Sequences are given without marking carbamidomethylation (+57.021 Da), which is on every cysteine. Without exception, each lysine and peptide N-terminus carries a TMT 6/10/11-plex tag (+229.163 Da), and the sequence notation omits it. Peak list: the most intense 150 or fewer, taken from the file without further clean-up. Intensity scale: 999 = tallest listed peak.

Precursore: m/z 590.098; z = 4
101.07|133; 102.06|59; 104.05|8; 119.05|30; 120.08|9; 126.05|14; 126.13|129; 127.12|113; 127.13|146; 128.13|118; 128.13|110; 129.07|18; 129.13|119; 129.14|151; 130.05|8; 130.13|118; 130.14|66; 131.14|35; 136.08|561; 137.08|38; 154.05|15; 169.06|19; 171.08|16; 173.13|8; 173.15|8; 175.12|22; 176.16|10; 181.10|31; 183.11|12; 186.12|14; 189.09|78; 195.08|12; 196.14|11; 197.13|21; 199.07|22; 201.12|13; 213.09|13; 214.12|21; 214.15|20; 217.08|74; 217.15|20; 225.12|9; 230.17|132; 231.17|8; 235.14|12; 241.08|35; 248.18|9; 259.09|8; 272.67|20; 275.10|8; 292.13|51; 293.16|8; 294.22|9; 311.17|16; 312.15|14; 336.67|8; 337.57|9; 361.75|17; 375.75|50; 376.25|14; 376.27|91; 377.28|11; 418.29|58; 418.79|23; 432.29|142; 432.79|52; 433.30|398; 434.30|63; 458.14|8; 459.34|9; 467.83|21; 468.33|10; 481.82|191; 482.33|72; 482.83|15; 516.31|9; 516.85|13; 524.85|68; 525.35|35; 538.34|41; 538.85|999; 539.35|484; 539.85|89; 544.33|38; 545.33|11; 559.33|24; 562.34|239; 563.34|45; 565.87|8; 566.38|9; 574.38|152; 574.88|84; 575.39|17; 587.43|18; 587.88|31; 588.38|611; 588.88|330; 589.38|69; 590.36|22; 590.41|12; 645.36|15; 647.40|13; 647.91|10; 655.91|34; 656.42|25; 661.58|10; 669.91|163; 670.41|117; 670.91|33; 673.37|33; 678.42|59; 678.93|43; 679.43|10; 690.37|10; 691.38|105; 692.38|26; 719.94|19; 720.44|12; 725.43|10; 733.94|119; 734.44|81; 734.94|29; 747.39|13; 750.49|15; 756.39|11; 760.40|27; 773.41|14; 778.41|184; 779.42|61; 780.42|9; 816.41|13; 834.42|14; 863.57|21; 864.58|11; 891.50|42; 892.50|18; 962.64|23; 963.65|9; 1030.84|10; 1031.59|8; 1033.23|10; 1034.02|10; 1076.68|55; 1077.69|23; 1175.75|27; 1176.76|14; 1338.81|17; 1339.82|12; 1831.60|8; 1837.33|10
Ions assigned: 538.85 = b5++ | 588.38 = b6++ | 136.08 = imm Y | 539.35 = b5++ 13C | 433.30 = y2 | 588.88 = b6++ 13C | 562.34 = y3 | 481.82 = b4++ | 778.41 = y5 | 669.91 = b7++ | 129.14 = tag reporter | 127.13 = tag reporter | 432.29 = b3++ | 101.07 = imm Q | 230.17 = intact tag | 126.13 = tag reporter | 129.13 = tag reporter | 733.94 = b8++ | 130.13 = tag reporter | 128.13 = tag reporter | 670.41 = b7++ 13C | 127.12 = tag reporter | 128.13 = tag reporter | 691.38 = y4 | 376.27 = y1 | 539.85 = b5++ 13C2 | 734.44 = b8++ 13C | 189.09 = internal SE-CO | 217.08 = internal SE | 482.33 = b4++ 13C | 589.38 = b6++ 13C2 | 130.14 = tag reporter | 434.30 = y2 13C | 779.42 = y5 13C | 102.06 = imm E | 1076.68 = b5 | 432.79 = b3++ 13C | 292.13 = internal YQ | 375.75 = b2++ | 563.34 = y3 13C | 891.50 = y6 | 544.33 = y3-H2O | 137.08 = imm Y 13C | 131.14 = tag reporter | 241.08 = internal EE-H2O | 673.37 = y4-H2O | 670.91 = b7++ 13C2 | 734.94 = b8++ 13C2 | 760.40 = y5-H2O | 1175.75 = b6 | 692.38 = y4 13C | 1077.69 = b5 13C | 962.64 = b4 | 199.07 = internal SE-H2O | 863.57 = b3 | 214.12 = internal VN | 272.67 = y3-H2O++ | 217.15 = y2++ | 892.50 = y6 13C | 587.43 = b1 | 1338.81 = b7 | 750.49 = b2 | 482.83 = b4++ 13C2 | 1176.76 = b6 13C | 186.12 = internal VN-CO | 376.25 = b2++ 13C | 201.12 = internal IS | 1339.82 = b7 13C | 183.11 = internal IS-H2O | 545.33 = y3-H2O 13C | 377.28 = y1 13C | 864.58 = b3 13C | 725.43 = b8-NH3++ | 294.22 = b1++ | 963.65 = b4 13C | 780.42 = y5 13C2 | 259.09 = internal EE | 173.13 = internal IS-CO | 231.17 = intact tag 13C
Top hit: KYIVNVYQISEEGK
Certainty: 99%
Modifications: only the fixed ones
Calculated mass: 2356.3611 Da
Explained intensity: 84%
Backbone bonds with an ion: 13 of 13
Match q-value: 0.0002
Source protein: Fibronectin (Fn1, P11276)
Organism: Mus musculus

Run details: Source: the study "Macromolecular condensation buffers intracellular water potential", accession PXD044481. Sample: Mus musculus. Enzymatic digestion was performed using trypsin. Which instrument and fragmentation? Q Exactive and HCD.